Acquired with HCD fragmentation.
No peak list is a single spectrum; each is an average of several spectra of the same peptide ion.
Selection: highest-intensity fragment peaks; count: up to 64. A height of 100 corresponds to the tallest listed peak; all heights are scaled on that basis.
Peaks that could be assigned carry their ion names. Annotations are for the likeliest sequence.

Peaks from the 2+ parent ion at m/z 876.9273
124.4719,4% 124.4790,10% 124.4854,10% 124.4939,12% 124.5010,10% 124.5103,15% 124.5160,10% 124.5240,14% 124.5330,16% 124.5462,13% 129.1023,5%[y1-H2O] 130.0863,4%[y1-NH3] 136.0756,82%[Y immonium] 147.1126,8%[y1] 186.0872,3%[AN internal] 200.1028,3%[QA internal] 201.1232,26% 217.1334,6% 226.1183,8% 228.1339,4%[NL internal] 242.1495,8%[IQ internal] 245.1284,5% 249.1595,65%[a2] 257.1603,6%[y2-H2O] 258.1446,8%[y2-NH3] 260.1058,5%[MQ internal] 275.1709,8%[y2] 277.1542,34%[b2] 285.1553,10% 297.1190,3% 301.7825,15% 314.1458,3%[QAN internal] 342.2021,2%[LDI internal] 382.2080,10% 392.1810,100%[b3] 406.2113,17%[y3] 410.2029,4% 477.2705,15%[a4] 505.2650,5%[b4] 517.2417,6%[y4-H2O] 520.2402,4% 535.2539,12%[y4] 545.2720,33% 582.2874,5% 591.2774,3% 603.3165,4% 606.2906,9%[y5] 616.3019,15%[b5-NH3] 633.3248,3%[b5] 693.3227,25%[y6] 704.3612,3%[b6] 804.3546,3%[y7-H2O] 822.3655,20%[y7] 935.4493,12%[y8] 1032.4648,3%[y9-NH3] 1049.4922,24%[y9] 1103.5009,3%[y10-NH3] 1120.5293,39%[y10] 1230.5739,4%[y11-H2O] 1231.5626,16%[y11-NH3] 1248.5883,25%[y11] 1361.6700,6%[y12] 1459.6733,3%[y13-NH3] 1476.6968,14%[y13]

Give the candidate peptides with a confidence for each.
YLDIQANLESAEMQK, 99%

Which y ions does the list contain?
y1, y2, y3, y4, y5, y6, y7, y8, y9, y10, y11, y12 and y13.

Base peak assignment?
m/z 392.1810 is due to b3, that is, the first 3 residues (YLD), charge 1+.

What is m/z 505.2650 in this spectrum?
At m/z 505.2650: b4, corresponding to the first 4 residues (YLDI), charge 1+.

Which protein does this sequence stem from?
Bifunctional chorismate mutase/prephenate dehydratase (pheA, P0A9J8), residues 343 to 357.